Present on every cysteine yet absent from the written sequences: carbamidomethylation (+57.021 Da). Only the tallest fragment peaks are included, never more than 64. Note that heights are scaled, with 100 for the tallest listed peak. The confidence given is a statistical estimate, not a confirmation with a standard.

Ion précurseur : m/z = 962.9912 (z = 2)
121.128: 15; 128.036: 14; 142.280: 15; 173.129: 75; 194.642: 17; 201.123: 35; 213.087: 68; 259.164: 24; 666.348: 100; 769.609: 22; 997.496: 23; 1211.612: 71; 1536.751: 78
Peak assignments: 666.348: y6, 997.496: y9, 1211.612: y11, 1536.751: y14, 201.123: b2, 173.129: a2, 213.087: int(PD)
Hits:
#1 SISTPDITLETTPYSTAK (confidence 0.90)
Formula: C84H137N19O32
Error: +0.1 ppm
Bond coverage: 5 of 17
Measured neutral mass: 1923.968 Da
Order not fixed by the main ion series: S1-I2, S3-T4, P5-I7, T8-L9, E10-T12, P13-K18

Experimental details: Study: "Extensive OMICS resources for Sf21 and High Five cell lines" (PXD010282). The study covers Spodoptera frugiperda and Trichoplusia ni. Sample details: strain: High Five; material: cells; extract: tryptic peptides, high pH reversed-phase prefractionated; method: MaxQuant Andromeda peak list, HCD FTMS. Digest: trypsin. Where isotope peaks gave a fragment's charge, it was converted to its singly charged m/z.